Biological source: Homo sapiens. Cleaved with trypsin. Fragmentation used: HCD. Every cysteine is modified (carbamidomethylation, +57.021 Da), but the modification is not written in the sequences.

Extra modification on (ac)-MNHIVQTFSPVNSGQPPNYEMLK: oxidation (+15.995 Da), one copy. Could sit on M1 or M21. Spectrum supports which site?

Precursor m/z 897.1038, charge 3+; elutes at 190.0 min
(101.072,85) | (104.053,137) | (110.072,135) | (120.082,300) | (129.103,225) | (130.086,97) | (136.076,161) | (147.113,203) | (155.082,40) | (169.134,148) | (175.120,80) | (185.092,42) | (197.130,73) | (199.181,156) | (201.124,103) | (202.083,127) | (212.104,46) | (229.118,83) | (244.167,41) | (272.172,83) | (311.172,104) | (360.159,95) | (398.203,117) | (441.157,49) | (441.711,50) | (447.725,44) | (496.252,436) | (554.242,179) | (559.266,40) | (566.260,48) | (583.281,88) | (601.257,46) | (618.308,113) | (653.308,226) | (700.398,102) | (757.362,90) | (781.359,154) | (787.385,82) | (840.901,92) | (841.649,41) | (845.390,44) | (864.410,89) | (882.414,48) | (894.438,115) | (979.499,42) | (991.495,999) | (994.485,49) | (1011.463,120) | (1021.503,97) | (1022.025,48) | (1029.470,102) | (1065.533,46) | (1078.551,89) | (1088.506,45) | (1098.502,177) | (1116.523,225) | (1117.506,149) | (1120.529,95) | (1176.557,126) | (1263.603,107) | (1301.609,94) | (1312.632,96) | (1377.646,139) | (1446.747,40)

A modification at M1 accounts for y8 2+ at 496.252, b5 at 653.308 and y8 at 991.495, whereas one at M21 does not. It is on M1, making the peptide (ac)-M(ox)NHIVQTFSPVNSGQPPNYEMLK.

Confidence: very high
Peak labels: [(101.072, "immonium Q"), (104.053, "immonium M"), (110.072, "immonium H"), (120.082, "immonium F"), (129.103, "y1-H2O"), (130.086, "y1-NH3"), (136.076, "immonium Y"), (147.113, "y1"), (169.134, "int. PV-CO"), (185.092, "int. SP"), (197.130, "int. PV"), (202.083, "int. NS"), (212.104, "int. PN"), (311.172, "int. PVN"), (398.203, "int. SPVN"), (441.157, "b3"), (441.711, "b7 2+"), (447.725, "y7 2+"), (496.252, "y8 2+"), (554.242, "b4"), (583.281, "int. PVNSGQ"), (653.308, "b5"), (757.362, "b13 2+"), (781.359, "b6"), (787.385, "y14 2+"), (840.901, "b15-H2O 2+"), (864.410, "b7-H2O"), (882.414, "b7"), (894.438, "y7"), (991.495, "y8"), (1011.463, "b8-H2O"), (1029.470, "b8"), (1098.502, "b9-H2O"), (1116.523, "b9"), (1176.557, "y10"), (1263.603, "y11"), (1312.632, "b11"), (1377.646, "y12")]